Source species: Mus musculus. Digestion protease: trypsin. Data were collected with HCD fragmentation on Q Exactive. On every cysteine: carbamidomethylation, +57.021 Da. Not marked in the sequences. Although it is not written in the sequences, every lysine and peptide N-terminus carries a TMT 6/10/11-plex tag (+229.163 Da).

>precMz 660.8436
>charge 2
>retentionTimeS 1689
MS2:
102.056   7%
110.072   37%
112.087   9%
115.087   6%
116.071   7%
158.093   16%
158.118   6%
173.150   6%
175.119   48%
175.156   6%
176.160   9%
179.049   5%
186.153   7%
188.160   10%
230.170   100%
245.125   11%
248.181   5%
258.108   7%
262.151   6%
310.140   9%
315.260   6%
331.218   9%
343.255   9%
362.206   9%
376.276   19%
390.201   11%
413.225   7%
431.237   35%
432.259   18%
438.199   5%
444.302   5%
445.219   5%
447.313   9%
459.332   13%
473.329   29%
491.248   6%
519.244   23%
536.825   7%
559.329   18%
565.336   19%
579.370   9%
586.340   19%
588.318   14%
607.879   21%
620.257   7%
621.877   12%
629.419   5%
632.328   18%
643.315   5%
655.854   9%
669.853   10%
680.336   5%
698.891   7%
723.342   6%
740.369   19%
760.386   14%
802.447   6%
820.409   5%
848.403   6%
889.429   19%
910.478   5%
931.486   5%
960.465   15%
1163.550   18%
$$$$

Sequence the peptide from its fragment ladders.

Since the precursor at m/z 660.8436 has charge 2+, its neutral mass is 1319.673 Da.

We read the y series from the C-terminus, starting from water plus a proton (19.018):
y1 175.119: +156.101 = R
y2 262.151: +87.032 = S
y4 432.259: +170.108 = a gap that could be A + V, or G + L/I
y? 802.447: +370.188 = a gap, left open
y? 931.486: +129.039 = E
Subtract the last y ion from the whole peptide (MH+): 389.19 = C(+57.02) with the terminal +229.16

Start at 1.007 (a proton) and follow the b series from the N-terminus:
b1 390.201: +389.194 = C(+57.02) with the terminal +229.16
b2 519.244: +129.043 = E
b3 632.328: +113.084 = L/I
b4 760.386: +128.058 = Q
b5 889.429: +129.043 = E
b6 960.465: +71.036 = A
Delta mass, final b ion to full peptide (MH+ minus water): 342.20 = a gap, left open

Across the two ladders, b 960.465 to the complement of y 262.151: 99.07 = V

Result: CEIQEAVSR, 1319.671 Da (calculated). The steps do not tell L from I, so the letters chosen there are not shown by the ladders.

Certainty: secure
Assigned peaks:
  102.06 immonium E
  112.09 immonium R-17
  158.09 y1-17
  175.12 y1
  230.17 intact tag
  245.13 y2-17
  262.15 y2
  362.21 a1
  390.20 b1
  432.26 y4
  491.25 a2
  519.24 b2
  632.33 b3
  760.39 b4
  802.45 y7
  889.43 b5
  931.49 y8
  960.47 b6